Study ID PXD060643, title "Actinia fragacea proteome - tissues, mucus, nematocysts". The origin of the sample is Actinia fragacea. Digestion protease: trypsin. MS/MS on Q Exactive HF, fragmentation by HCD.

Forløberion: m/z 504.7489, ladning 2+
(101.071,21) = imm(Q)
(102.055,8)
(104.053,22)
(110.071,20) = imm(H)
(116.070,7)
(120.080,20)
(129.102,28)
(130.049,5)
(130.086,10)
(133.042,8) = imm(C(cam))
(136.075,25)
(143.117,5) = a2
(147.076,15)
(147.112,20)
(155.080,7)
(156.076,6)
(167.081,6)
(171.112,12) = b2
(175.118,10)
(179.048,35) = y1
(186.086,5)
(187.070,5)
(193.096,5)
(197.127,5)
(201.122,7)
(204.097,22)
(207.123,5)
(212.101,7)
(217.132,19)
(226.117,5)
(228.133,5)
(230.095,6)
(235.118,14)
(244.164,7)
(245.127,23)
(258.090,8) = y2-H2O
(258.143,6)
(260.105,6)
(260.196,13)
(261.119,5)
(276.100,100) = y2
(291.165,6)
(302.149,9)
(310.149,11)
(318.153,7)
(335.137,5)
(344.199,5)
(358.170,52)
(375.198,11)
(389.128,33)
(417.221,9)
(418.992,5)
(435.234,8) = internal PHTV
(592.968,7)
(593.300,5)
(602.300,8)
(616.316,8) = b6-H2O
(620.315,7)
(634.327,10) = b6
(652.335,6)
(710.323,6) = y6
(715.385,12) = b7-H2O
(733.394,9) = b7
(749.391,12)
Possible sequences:
1) LGQPHTVPC[Carbamidomethyl] (99%)
Calculated monoisotopic mass: 1007.4859 Da; Precursor error: -2.6 ppm; Share of listed intensity explained: 32%; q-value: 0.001; Protein match: Small ribosomal subunit protein uS5 (LOC116291172, A0A6P8HCJ6); Position in protein: 158-166; Observed mass: 1007.483 Da